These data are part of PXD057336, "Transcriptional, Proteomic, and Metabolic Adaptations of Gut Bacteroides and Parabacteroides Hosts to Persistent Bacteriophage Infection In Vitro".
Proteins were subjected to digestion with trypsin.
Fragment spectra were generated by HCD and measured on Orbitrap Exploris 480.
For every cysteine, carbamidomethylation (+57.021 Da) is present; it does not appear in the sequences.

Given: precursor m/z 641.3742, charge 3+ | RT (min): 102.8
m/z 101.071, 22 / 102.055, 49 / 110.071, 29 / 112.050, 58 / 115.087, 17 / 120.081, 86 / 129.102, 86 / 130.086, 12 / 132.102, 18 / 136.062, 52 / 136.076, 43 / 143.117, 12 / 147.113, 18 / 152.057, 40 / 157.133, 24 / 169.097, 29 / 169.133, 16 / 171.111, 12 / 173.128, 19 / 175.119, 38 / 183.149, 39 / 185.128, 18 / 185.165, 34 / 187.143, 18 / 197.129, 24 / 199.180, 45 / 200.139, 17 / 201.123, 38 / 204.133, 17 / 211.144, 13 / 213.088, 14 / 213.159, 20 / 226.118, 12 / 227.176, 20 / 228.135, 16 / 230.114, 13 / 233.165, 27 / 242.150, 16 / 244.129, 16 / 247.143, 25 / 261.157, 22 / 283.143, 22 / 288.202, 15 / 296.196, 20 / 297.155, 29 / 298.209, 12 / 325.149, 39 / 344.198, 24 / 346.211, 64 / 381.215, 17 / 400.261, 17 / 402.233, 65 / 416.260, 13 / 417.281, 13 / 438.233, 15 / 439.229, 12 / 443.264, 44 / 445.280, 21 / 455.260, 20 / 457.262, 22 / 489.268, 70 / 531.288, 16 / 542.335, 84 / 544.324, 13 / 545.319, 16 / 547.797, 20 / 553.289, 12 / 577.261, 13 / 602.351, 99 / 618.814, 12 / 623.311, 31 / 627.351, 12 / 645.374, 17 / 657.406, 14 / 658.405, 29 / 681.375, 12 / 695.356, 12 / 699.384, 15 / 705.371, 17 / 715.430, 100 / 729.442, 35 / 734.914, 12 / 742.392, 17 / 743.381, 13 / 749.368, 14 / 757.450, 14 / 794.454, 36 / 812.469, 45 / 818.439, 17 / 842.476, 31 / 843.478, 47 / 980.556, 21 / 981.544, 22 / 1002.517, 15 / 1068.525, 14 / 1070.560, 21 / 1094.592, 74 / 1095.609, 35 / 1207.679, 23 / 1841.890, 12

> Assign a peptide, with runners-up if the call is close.
1) LFSIHTLPANILISPTGK (confidence 0.99)

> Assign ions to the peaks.
immonium H = 110.07 | immonium F = 120.08 | y1-H2O = 129.10 | y1-NH3 = 130.09 | y1 = 147.11 | y2 = 204.13 | a2 = 233.17 | b2 = 261.16 | y4 = 402.23 | internal-SIHT = 439.23 | b4-H2O = 443.26 | b8++ = 455.26 | y5 = 489.27 | b10++ = 547.80 | y6 = 602.35 | b6-H2O = 681.38 | b6 = 699.38 | y7 = 715.43 | b7-H2O = 794.45 | b7 = 812.47 | b9 = 980.56 | b10 = 1094.59 | b11 = 1207.68

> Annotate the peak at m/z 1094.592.
That peak, m/z 1094.592, is b10: the first 10 residues (LFSIHTLPAN), charge 1+.

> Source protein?
AhpC/TSA family protein (DW712_16745, A0A414L5A0, Bacteroides intestinalis), residues 302 to 319; it is shared, with other genes numbering 3.